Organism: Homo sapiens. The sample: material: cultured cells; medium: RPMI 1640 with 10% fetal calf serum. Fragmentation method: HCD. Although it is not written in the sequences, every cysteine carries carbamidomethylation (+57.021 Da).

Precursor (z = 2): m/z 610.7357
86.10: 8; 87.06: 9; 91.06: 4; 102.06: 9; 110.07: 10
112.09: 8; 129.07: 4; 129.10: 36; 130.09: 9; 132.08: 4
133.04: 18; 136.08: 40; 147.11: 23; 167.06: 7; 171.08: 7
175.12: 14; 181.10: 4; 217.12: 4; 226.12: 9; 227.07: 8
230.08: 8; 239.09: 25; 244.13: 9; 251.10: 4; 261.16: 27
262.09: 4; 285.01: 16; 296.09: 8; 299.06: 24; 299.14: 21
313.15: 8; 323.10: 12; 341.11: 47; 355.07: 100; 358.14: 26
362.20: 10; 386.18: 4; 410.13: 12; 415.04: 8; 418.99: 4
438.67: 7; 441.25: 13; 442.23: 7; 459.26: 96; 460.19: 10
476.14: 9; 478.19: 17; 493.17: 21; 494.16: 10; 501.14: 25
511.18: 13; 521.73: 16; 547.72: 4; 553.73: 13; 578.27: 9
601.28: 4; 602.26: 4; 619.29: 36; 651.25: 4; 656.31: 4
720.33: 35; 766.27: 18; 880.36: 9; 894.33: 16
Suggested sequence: [Gln->pyro-Glu]-QDNCTCPTNK, 99%
Mods: cyclisation to pyroglutamate on the N-terminus | Elemental formula: C46H73N15O20S2 | Share of listed intensity explained: 45% | Neutral mass: 1219.457 Da
Ions assigned:
86.10: 8 = unknown; 87.06: 9 = imm N; 91.06: 4 = unknown; 102.06: 9 = unknown; 110.07: 10 = unknown
112.09: 8 = unknown; 129.07: 4 = unknown; 129.10: 36 = y1-H2O; 130.09: 9 = y1-NH3; 132.08: 4 = unknown
133.04: 18 = imm C(cam); 136.08: 40 = unknown; 147.11: 23 = y1; 167.06: 7 = unknown; 171.08: 7 = unknown
175.12: 14 = unknown; 181.10: 4 = unknown; 217.12: 4 = unknown; 226.12: 9 = unknown; 227.07: 8 = b2
230.08: 8 = unknown; 239.09: 25 = unknown; 244.13: 9 = y2-NH3; 251.10: 4 = unknown; 261.16: 27 = y2
262.09: 4 = unknown; 285.01: 16 = unknown; 296.09: 8 = unknown; 299.06: 24 = unknown; 299.14: 21 = unknown
313.15: 8 = internal PTN; 323.10: 12 = b3-H2O; 341.11: 47 = b3; 355.07: 100 = unknown; 358.14: 26 = unknown
362.20: 10 = y3; 386.18: 4 = unknown; 410.13: 12 = unknown; 415.04: 8 = unknown; 418.99: 4 = unknown
438.67: 7 = unknown; 441.25: 13 = y4-H2O; 442.23: 7 = y4-NH3; 459.26: 96 = y4; 460.19: 10 = internal TCPT
476.14: 9 = unknown; 478.19: 17 = unknown; 493.17: 21 = unknown; 494.16: 10 = unknown; 501.14: 25 = b4
511.18: 13 = unknown; 521.73: 16 = unknown; 547.72: 4 = unknown; 553.73: 13 = unknown; 578.27: 9 = unknown
601.28: 4 = y5-H2O; 602.26: 4 = y5-NH3; 619.29: 36 = y5; 651.25: 4 = unknown; 656.31: 4 = unknown
720.33: 35 = y6; 766.27: 18 = unknown; 880.36: 9 = y7; 894.33: 16 = unknown